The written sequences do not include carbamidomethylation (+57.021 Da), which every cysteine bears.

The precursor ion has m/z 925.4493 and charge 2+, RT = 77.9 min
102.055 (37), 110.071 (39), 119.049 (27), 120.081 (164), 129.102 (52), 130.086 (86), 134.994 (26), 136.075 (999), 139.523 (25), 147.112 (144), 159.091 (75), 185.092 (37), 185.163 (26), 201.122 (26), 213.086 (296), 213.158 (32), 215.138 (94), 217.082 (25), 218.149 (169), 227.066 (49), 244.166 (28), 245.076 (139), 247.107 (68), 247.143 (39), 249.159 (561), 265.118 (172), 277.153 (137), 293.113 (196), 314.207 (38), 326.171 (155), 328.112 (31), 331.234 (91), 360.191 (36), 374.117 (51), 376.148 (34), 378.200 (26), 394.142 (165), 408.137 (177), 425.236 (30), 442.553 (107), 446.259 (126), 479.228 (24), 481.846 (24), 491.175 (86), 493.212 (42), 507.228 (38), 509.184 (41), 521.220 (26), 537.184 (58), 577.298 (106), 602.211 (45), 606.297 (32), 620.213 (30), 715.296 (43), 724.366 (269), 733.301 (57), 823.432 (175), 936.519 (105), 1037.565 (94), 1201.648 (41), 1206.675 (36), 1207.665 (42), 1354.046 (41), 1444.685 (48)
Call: IYEDEYTIVFMDIAK
Confidence: almost certain, 99%
Mods: none | Monoisotopic mass: 1848.8856 Da | Precursor mass error: -0.8 ppm | Matched intensity: 77% | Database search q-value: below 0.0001 | From protein: HIT domain-containing protein (HMPREF9195_01414, A0AA87NSM5) | Location: 19-33 | Observed mass: 1848.884 Da | Stretches of unproven order: I1-Y2, E5-Y6
Matched peaks: Imm-Y = 136.075, a2 = 249.159, y6 = 724.366, internal-YE = 293.113, internal-YED = 408.137, y7 = 823.432, internal-YT = 265.118, y2 = 218.149, internal-FMD = 394.142, Imm-F = 120.081, y1 = 147.112, internal-ED = 245.076, b2 = 277.153, y4 = 446.259, y5 = 577.298, y8 = 936.519, y9 = 1037.565, internal-TI = 215.138, y3 = 331.234, y1-NH3 = 130.086, internal-YT-H2O = 247.107, internal-YEDE = 537.184, y1-H2O = 129.102, internal-EDE = 374.117, internal-ED-H2O = 227.066, y12 = 1444.685, internal-VFMD = 493.212, internal-DEYT = 509.184, internal-VF = 247.143, y3-NH3 = 314.207, internal-FMDI = 507.228, Imm-E = 102.055, internal-IV = 213.158, a3 = 378.200, b4 = 521.220, internal-IV-CO = 185.163, y2-NH3 = 201.122, internal-ED-CO = 217.082

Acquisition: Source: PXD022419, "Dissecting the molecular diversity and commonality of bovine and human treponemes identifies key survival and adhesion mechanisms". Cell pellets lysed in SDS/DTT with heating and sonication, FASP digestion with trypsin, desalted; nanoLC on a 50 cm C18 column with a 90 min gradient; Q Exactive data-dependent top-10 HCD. The sample: material: cell pellet. Digest: trypsin. MS instrument: Q Exactive.